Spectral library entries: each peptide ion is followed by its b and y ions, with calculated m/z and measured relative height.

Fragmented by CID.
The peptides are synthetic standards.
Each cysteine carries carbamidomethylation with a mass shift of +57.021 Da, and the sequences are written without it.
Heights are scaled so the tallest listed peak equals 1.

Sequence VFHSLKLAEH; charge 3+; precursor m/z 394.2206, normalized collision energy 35
156.077;0.06 y1
235.124;0.05 y4^2
247.144;0.07 b2
285.119;0.04 y2
299.171;0.02 y5^2
355.713;0.02 y6^2
356.156;0.14 y3
356.711;0.04 b6^2
384.203;0.12 b3
399.229;0.02 y7^2
413.253;0.03 b7^2
448.771;0.01 b8^2
467.759;1.00 y8^2
469.241;0.22 y4
471.235;0.02 b4
513.293;0.05 b9^2
541.293;0.41 y9^2
584.319;0.03 b5
597.336;0.01 y5
712.414;0.01 b6
797.452;0.04 y7

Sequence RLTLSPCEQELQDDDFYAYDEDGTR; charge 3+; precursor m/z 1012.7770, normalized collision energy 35
333.188;0.05 y3
334.708;0.01 b6^2
371.240;0.02 b3
448.215;0.05 y4
484.324;0.13 b4
543.274;0.02 b9^2
571.356;0.28 b5
577.258;0.14 y5
607.795;0.13 b10^2
618.762;0.03 y10^2
664.337;0.10 b11^2
676.276;0.01 y11^2
692.285;0.59 y6
728.367;0.12 b12^2
733.789;0.01 y12^2
785.880;0.08 b13^2
828.440;0.06 b7
843.394;0.10 b14^2
855.348;0.91 y7
900.907;0.28 b15^2
911.874;0.12 y15^2
926.385;1.00 y8
957.482;0.16 b8
974.441;0.64 b16^2
976.395;0.10 y16^2
1040.424;0.04 y17^2
1055.973;0.49 b17^2
1085.541;0.10 b9
1089.448;0.70 y9
1091.491;0.64 b18^2
1104.946;0.02 y18^2
1173.023;0.44 b19^2
1214.583;0.18 b10
1230.537;0.23 b20^2
1233.487;0.32 y20^2
1236.517;0.19 y10
1277.003;0.14 y21^2
1295.058;0.15 b21^2
1327.667;0.14 b11
1333.545;0.04 y22^2
1351.544;0.10 y11
1352.571;0.21 b22^2
1381.082;0.02 b23^2
1431.606;0.06 b24^2
1455.726;0.05 b12
1466.571;0.10 y12
1581.598;0.16 y13
1709.656;0.07 y14
1822.740;0.02 y15
1947.875;0.01 b16

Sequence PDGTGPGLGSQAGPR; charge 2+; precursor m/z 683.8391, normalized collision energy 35
213.087;0.03 b2
270.108;0.08 b3
272.172;0.04 y2
329.193;0.10 y3
336.675;0.01 y7^2
371.156;0.08 b4
393.217;0.01 y8^2
400.230;0.10 y4
421.728;0.03 y9^2
428.178;0.06 b5
470.254;0.11 y10^2
498.765;0.12 y11^2
525.230;0.02 b6
528.289;0.08 y5
549.289;0.04 y12^2
577.799;0.20 y13^2
582.252;0.04 b7
615.321;0.19 y6
635.313;0.08 y14^2
672.342;1.00 y7
695.336;0.05 b8
752.357;0.03 b9
785.426;0.15 y8
839.389;0.03 b10
842.448;0.09 y9
939.501;0.62 y10
967.448;0.02 b11
996.522;0.53 y11
1038.485;0.02 b12
1095.506;0.02 b13
1097.570;0.07 y12
1154.591;0.11 y13
1269.618;0.04 y14

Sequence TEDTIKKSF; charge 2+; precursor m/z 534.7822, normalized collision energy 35
166.086;0.12 y1
231.098;0.43 b2
253.118;0.28 y2
311.700;0.05 y5^2
346.124;0.33 b3
362.224;0.10 y6^2
381.213;0.25 y3
408.727;0.05 b7^2
419.737;1.00 y7^2
447.172;0.14 b4
452.243;0.57 b8^2
484.258;0.23 y8^2
509.308;0.37 y4
560.256;0.11 b5
622.392;0.20 y5
688.351;0.03 b6
723.440;0.33 y6
816.446;0.43 b7
838.467;0.77 y7
903.478;0.12 b8
967.509;0.01 y8

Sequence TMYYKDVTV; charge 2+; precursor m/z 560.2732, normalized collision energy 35
219.134;0.07 y2
233.095;0.26 b2
396.159;0.11 b3
444.229;0.11 y7^2
501.734;0.17 b8^2
509.749;0.03 y8^2
687.317;0.01 b5
724.388;0.23 y6
887.451;1.00 y7
901.412;0.15 b7
1002.460;0.13 b8

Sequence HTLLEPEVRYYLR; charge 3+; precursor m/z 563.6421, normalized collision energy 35
239.114;0.13 b2
435.253;0.96 y6^2
548.301;0.74 y8^2
594.325;0.17 b5
612.822;0.09 y9^2
614.330;0.04 y4
669.364;0.26 y10^2
725.906;1.00 y11^2
757.904;0.04 b12^2
776.430;0.83 y12^2
820.420;0.13 b7

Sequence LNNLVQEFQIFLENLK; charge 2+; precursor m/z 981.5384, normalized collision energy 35
342.177;0.16 b3
374.240;0.11 y3
455.261;0.16 b4
503.282;0.24 y4
554.330;0.20 b5
616.366;0.40 y5
640.848;0.02 y10^2
682.388;0.09 b6
704.877;0.02 y11^2
754.411;0.09 y12^2
763.435;0.71 y6
810.953;0.09 y13^2
811.431;0.13 b7
867.975;0.20 y14^2
876.519;0.36 y7
958.499;0.11 b8
1004.578;0.31 y8
1086.558;0.22 b9
1151.646;0.51 y9
1199.642;0.27 b10
1280.688;0.42 y10
1346.710;0.22 b11
1408.747;1.00 y11
1459.794;0.13 b12
1507.816;0.51 y12
1588.837;0.11 b13
1620.900;0.04 y13
1702.880;0.07 b14
1815.964;0.04 b15

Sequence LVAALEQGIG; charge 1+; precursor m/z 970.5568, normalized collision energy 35
468.318;0.02 b5
503.246;0.01 y5
597.361;0.07 b6
616.330;0.01 y6
687.367;0.02 y7
725.419;0.15 b7
758.404;0.03 y8
782.441;0.29 b8
895.525;1.00 b9

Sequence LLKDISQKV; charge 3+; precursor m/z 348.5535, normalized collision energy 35
118.086;0.02 y1
227.175;0.22 b2
231.140;0.10 y4^2
235.652;0.02 b4^2
246.181;0.03 y2
287.682;0.02 y5^2
292.194;0.05 b5^2
335.710;0.06 b6^2
374.240;0.09 y3
409.243;0.97 y7^2
461.272;0.22 y4
463.787;0.06 b8^2
465.785;1.00 y8^2
470.297;0.08 b4
583.381;0.05 b5
689.383;0.04 y6